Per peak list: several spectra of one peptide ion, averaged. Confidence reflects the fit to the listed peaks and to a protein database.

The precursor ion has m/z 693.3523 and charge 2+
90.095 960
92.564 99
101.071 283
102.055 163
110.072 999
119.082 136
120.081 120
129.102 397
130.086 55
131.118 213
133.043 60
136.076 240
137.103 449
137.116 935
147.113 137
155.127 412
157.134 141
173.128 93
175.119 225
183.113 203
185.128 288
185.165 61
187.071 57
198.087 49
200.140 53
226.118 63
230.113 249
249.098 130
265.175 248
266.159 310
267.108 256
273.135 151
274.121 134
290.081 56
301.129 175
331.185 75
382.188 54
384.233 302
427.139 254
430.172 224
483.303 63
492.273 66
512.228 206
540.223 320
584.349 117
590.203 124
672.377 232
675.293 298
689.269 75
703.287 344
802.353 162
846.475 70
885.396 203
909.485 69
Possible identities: {"IC[Carbamidomethyl]EHYVTVTQK[Label:13C(6)15N(2)]": "high"}
Formula: C54[13C]6H96N14[15N]2O19S
Source protein: 2-dehydro-3-deoxyphosphooctonate aldolase (kdsA, P0A715)
Protein's organism: Escherichia coli
Assignments:
101.071	imm(Q)
102.055	imm(E)
110.072	imm(H)
133.043	imm(C(cam))
136.076	imm(Y)
137.116	y1-18
155.127	y1
265.175	y2-18
266.159	y2-17
274.121	b2
384.233	y3
427.139	internal C[Carbamidomethyl]EH
430.172	internal EHY
483.303	y4
492.273	y8^2+
512.228	a4
540.223	b4
584.349	y5
590.203	internal C[Carbamidomethyl]EHY
675.293	a5
703.287	b5
802.353	b6
846.475	y7
885.396	b7-18

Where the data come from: The biological source of the sample is Escherichia coli. Peptide fragmentation: HCD.